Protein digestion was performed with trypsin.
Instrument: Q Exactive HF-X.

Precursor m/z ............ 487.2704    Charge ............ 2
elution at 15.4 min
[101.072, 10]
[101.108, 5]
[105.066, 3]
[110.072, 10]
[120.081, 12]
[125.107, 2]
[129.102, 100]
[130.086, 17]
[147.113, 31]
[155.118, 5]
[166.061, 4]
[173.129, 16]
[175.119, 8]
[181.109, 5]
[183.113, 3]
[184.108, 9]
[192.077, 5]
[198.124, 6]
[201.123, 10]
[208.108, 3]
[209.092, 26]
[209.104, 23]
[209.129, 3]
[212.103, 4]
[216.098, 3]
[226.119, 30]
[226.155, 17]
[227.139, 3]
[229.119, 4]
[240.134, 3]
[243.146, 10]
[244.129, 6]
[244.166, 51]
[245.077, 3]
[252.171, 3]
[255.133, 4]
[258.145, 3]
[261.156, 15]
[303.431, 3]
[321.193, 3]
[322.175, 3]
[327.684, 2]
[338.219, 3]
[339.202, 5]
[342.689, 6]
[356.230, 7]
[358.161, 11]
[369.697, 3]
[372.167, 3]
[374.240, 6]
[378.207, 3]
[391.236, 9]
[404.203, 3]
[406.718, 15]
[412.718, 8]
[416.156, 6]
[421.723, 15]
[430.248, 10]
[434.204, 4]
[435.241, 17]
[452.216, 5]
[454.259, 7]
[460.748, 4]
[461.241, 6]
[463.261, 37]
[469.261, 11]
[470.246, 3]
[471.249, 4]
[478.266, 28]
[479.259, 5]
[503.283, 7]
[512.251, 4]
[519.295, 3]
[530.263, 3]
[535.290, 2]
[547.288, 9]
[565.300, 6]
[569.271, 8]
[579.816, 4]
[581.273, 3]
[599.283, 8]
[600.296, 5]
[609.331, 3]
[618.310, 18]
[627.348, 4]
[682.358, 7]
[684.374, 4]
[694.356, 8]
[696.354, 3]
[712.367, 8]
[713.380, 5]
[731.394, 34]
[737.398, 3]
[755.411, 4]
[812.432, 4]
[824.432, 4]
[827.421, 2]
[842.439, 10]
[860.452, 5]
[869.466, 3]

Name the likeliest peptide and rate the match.
NKLDELNK - firm, 99%

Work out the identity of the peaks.
- 101.108: immonium K
- 129.102: y1-H2O
- 130.086: y1-NH3
- 147.113: y1
- 226.119: b2-NH3
- 243.146: b2
- 244.129: y2-NH3
- 261.156: y2
- 338.219: b3-H2O
- 339.202: b3-NH3
- 356.230: b3
- 358.161: internal LDE
- 374.240: y3
- 430.248: y7++
- 471.249: internal LDEL
- 478.266: parent-H2O++
- 503.283: y4
- 600.296: b5
- 618.310: y5
- 696.354: b6-NH3
- 713.380: b6
- 731.394: y6
- 827.421: b7

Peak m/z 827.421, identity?
The ion at m/z 827.421 is b7, corresponding to the first 7 residues (NKLDELN), charge 1+.

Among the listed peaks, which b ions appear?
b2, b3, b5, b6 and b7.

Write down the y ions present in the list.
y1, y2, y3, y4, y5, y6 and y7.

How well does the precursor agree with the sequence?
A theoretical m/z of 487.2693 puts the error at +2.3 ppm.